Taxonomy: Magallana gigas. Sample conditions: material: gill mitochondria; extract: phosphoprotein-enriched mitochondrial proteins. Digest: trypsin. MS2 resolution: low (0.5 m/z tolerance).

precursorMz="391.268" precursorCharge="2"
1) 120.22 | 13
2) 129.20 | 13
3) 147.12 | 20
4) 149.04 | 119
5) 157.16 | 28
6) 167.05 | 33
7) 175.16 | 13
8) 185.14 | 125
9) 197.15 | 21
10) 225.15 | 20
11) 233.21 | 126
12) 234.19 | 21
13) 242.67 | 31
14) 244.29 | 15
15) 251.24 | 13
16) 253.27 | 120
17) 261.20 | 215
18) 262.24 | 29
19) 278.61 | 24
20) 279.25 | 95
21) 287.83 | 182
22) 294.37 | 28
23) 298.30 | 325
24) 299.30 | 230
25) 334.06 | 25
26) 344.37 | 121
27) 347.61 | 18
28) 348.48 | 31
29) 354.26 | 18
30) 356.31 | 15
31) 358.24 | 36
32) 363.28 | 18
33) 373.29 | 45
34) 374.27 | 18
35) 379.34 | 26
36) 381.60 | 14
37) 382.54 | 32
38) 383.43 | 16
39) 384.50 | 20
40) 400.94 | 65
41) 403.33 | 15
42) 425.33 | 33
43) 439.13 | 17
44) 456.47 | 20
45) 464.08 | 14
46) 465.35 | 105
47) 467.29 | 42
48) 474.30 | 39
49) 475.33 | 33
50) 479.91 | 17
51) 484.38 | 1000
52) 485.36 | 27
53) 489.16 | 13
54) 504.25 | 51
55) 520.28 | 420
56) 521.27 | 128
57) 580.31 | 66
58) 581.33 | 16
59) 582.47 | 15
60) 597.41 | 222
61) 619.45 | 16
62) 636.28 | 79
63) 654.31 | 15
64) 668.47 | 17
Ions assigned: 484.38: y4, 242.67: y4^2, 597.41: y5, 185.14: b2, 298.30: b3, 467.29: y4-NH3, 580.31: y5-NH3, 167.05: b2-H2O, 485.36: y4 isotope, 581.33: y5-NH3 isotope
Putative IDs: {"LAIPVIR": 0.98}
Formula: C37H68N10O8
Calculated monoisotopic mass: 780.5222 Da
Intensity explained: 39%
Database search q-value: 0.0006
Neutral mass: 780.521 Da
Order taken from the database: L1-A2, P4-R7